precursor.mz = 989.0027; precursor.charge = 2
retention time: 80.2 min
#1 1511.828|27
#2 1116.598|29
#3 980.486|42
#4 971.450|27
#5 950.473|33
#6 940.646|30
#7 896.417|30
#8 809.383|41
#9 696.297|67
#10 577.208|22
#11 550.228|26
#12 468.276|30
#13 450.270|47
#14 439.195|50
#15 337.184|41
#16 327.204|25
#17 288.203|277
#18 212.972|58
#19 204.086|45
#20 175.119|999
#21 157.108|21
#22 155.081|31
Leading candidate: IGPSILNSDLASLGAEC[+47.9847]LR, 40%
Measured neutral mass: 1975.991 Da
Assigned peaks: 175.119: y1, 288.203: y2, 696.297: y6, 439.195: y3, 450.270: b5-H2O, 980.486: p-NH3^2, 337.184: b4-H2O, 809.383: y7, 155.081: int(GP), 896.417: y8, 468.276: b5, 550.228: y4-H2O, 157.108: y1-H2O

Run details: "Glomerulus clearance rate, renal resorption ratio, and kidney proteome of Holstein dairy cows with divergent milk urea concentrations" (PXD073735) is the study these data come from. Sample from Bos taurus. Protease used: trypsin. Data were collected on Q Exactive HF.